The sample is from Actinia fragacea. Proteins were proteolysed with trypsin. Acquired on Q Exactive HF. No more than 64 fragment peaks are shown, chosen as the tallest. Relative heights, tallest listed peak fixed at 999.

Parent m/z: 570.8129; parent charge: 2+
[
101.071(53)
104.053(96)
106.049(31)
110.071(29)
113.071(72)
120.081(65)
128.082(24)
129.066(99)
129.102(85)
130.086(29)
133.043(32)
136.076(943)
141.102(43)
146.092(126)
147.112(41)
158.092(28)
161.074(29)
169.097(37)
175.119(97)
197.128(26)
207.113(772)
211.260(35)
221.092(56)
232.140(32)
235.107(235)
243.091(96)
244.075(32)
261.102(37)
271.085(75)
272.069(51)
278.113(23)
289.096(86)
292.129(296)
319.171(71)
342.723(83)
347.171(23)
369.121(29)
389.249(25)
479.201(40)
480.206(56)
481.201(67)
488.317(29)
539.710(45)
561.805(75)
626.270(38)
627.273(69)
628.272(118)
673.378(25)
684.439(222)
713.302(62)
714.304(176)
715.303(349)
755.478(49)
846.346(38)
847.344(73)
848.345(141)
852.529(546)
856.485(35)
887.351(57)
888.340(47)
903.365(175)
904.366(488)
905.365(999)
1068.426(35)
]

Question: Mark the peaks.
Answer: {"a1+": 101.07, "Imm-C(cam)": 133.04, "y1-NH3+": 158.09, "y1+": 175.12, "a2+": 261.10, "b2-H2O+": 271.09, "b2-NH3+": 272.07, "b2+": 289.10, "y6++": 342.72, "b3-NH3+": 369.12, "y3+": 389.25, "y4+": 488.32, "precursor-H2O++": 561.81, "y6+": 684.44, "y7+": 755.48, "y8+": 852.53}

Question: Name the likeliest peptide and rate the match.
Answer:
1. QC(+57.02)PAPVVTLR [confident, 99%]

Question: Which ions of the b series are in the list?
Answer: b2.

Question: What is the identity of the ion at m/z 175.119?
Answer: Peak m/z 175.119 -> y1+: the last residue (R), charge 1+.